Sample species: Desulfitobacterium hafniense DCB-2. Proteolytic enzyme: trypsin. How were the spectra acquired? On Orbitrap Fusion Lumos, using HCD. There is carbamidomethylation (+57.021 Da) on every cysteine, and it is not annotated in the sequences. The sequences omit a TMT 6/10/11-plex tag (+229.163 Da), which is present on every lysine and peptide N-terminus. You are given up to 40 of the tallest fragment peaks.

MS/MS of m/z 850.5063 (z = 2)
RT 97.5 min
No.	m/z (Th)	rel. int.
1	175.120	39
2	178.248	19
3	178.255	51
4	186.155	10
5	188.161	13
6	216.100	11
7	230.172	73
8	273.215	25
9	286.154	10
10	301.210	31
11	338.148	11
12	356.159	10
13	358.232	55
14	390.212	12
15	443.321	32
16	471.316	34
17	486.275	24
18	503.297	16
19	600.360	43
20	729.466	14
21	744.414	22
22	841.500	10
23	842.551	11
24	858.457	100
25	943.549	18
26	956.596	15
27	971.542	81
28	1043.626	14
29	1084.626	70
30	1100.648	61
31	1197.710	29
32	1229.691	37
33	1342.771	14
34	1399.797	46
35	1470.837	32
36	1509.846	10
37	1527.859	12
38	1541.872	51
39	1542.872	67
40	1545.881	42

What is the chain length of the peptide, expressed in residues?
14 amino acid residues.

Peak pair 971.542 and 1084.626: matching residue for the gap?
Observed difference: 113.084. Matching residue: leucine or isoleucine (L/I). Residue mass: 113.084.

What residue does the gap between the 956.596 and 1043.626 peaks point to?
With a residue mass of 87.032, serine (S) matches the gap of 87.030.

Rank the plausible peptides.
  AGIEGSNLLILSQR - 0.99

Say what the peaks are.
m/z 175.120: y1
m/z 216.100: int. SQ
m/z 230.172: cleaved tag
m/z 273.215: a1
m/z 286.154: y2-17
m/z 301.210: b1
m/z 358.232: b2
m/z 390.212: y3
m/z 443.321: a3
m/z 471.316: b3
m/z 486.275: y4-17
m/z 503.297: y4
m/z 600.360: b4
m/z 729.466: y6
m/z 744.414: b6
m/z 841.500: p-18^2
m/z 842.551: y7
m/z 858.457: b7
m/z 943.549: a8
m/z 956.596: y8
m/z 971.542: b8
m/z 1043.626: y9
m/z 1084.626: b9
m/z 1100.648: y10
m/z 1197.710: b10
m/z 1229.691: y11
m/z 1342.771: y12
m/z 1399.797: y13